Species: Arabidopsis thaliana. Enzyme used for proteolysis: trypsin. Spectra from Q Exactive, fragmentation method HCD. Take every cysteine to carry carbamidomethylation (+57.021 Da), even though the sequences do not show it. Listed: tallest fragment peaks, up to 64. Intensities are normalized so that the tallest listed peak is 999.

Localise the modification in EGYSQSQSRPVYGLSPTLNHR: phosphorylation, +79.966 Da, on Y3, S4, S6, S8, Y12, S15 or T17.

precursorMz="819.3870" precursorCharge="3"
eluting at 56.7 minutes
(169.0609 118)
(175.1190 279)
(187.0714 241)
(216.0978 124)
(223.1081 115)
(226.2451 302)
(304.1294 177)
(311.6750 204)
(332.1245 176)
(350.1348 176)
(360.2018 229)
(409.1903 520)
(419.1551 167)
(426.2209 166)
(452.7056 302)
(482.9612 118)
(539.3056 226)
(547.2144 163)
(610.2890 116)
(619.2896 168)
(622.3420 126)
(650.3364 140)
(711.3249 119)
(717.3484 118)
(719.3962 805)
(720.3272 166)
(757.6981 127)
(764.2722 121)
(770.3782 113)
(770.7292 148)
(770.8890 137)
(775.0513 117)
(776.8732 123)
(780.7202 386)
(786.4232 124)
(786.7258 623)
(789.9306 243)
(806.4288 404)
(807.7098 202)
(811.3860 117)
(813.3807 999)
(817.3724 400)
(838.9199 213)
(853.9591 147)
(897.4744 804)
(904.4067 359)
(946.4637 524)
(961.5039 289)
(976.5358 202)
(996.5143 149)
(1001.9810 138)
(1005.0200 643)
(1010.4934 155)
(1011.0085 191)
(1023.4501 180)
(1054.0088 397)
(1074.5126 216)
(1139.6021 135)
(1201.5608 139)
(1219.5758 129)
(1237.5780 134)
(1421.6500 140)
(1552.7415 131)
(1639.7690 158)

Looking at y6 at 817.3724 and b15 at 1639.7690, the match is with T17, not with S15. ion(s): y7^2+ at 452.7056, y6 at 817.3724 and y7 at 904.4067 | fits: T17 | does not fit: Y12. The evidence from y7^2+ at 452.7056, y6 at 817.3724 and y7 at 904.4067 fits T17 and not S8. The peptide is EGYSQSQSRPVYGLSPT[Phospho]LNHR, with the modification on T17.

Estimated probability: 0.99
Assigned peaks:
175.1190,y1
426.2209,y3
539.3056,y4
817.3724,y6
409.1903,y6^2+
904.4067,y7
452.7056,y7^2+
1074.5126,y9
1237.5780,y10
619.2896,y10^2+
717.3484,y12^2+
838.9199,y14^2+
946.4637,y16^2+
1010.4934,y17^2+
1054.0088,y18^2+
187.0714,b2
350.1348,b3
1023.4501,b9
1219.5758,b11
610.2890,b11^2+
1552.7415,b14
776.8732,b14^2+
1639.7690,b15
622.3420,y5-H3PO4
311.6750,y5-H3PO4^2+
719.3962,y6-H3PO4
360.2018,y6-H3PO4^2+
806.4288,y7-H3PO4
976.5358,y9-H3PO4
1139.6021,y10-H3PO4
789.9306,y14-H3PO4^2+
853.9591,y15-H3PO4^2+
897.4744,y16-H3PO4^2+
961.5039,y17-H3PO4^2+
1001.9810,y17-NH3^2+
1005.0200,y18-H3PO4^2+
169.0609,b2-H2O
332.1245,b3-H2O
419.1551,b4-H2O
547.2144,b5-H2O
1201.5608,b11-H2O
1421.6500,b13-H2O
711.3249,b13-H2O^2+
811.3860,b15-H2O^2+
786.7258,prec-H3PO4^3+
813.3807,prec-H2O^3+
216.0978,internal SQ